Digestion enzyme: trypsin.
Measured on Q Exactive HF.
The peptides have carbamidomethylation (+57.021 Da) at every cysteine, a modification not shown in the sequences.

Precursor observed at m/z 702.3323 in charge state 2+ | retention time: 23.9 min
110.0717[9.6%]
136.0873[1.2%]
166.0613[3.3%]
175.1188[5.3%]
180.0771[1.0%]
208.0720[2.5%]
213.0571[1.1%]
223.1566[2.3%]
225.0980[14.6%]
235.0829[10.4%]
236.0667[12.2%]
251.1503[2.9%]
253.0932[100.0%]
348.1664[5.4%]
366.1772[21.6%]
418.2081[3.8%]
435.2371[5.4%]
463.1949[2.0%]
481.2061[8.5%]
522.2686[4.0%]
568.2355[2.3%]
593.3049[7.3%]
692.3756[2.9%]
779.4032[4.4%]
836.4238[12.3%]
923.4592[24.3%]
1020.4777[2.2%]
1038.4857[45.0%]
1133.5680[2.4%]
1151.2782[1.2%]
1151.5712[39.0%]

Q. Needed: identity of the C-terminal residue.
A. Residue: arginine (R).

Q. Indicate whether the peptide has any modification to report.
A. Modifications to report: none.

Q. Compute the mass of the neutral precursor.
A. It is 1402.650 Da, since (m/z − 1.00728) × 2 gives that value.

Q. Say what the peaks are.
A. 175.12 [y1] | 435.24 [y3] | 522.27 [y4] | 593.30 [y5] | 692.38 [y6] | 779.40 [y7] | 836.42 [y8] | 923.46 [y9] | 1038.49 [y10] | 1151.57 [y11] | 253.09 [b2] | 366.18 [b3] | 481.21 [b4] | 568.24 [b5] | 418.21 [y3-NH3] | 1020.48 [y10-H2O] | 1133.57 [y11-H2O] | 235.08 [b2-H2O] | 348.17 [b3-H2O] | 463.19 [b4-H2O] | 225.10 [a2] | 223.16 [int HL-CO] | 251.15 [int HL] | 110.07 [immonium H]

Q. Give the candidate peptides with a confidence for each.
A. DHLDSGSVASPYR (0.99)

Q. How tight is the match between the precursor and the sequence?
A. Error in ppm: +1.7 (calculated m/z 702.3311).